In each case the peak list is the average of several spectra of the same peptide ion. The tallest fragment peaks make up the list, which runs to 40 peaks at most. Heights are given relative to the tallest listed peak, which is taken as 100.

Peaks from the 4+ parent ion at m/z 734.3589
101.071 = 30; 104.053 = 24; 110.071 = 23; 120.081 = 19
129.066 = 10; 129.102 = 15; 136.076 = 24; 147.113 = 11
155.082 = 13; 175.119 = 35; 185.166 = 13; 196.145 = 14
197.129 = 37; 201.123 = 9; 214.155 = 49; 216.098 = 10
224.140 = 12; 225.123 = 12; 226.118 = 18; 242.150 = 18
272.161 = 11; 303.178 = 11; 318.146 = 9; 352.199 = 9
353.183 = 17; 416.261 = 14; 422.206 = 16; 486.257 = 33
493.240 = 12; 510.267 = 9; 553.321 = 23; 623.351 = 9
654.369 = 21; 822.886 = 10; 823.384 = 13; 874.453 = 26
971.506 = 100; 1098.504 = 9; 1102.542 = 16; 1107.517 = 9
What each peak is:
ion	m/z
y1	175.12
y2	303.18
y3	416.26
y4	553.32
y5	654.37
y7	874.45
y8	971.51
y8++	486.26
y9	1102.54
b2	242.15
b2-H2O	224.14
b2-NH3	225.12
b3-H2O	352.20
b3-NH3	353.18
b5-H2O	510.27
b6-H2O	623.35
a1	101.07
a2	214.16
PG internal	155.08
QS internal	216.10
SAL internal	272.16
PGY internal	318.15
imm(M)	104.05
imm(H)	110.07
imm(Y)	136.08
Candidate peptides: {"QLQSALVETAQNNQDAVMPGYTHLQR plus a sodium ion in place of a proton (+21.982 Da), site not determined": 0.90}

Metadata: The sample comes from Escherichia coli. The spectra were recorded with HCD fragmentation.